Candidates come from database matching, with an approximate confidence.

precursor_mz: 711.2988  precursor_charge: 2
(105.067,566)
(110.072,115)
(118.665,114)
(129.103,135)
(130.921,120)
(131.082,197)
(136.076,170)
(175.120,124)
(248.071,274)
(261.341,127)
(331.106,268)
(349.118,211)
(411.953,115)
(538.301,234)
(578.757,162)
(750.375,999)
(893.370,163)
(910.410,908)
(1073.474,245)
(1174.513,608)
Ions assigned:
| m/z | ion |
|---|---|
| 750.375 | y6 |
| 910.410 | y7 |
| 1174.513 | y9 |
| 248.071 | b2 |
| 331.106 | b3-H2O |
| 1073.474 | y8 |
| 538.301 | y4 |
| 349.118 | b3 |
| 136.076 | Y immonium |
| 578.757 | y9-H2O++ |
| 175.120 | y1 |
Match: SC[Carbamidomethyl]TYC[Carbamidomethyl]PDYTVR (99%)
Calculated mass: 1420.5751 Da
Share of listed intensity explained: 72%
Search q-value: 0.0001
Protein: Metal transporter CNNM3 (Cnnm3, Q32NY4)
Taxon: Mus musculus
Neutral mass: 1420.583 Da

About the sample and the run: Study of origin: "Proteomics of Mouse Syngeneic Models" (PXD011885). The sample was taken from Mus musculus. Recorded for this sample: strain: F9; tumor type: teratocarcinoma; extract: membrane-enriched fraction. The proteins underwent trypsin digestion. Peptides were fragmented with HCD and the spectra were recorded on Q Exactive.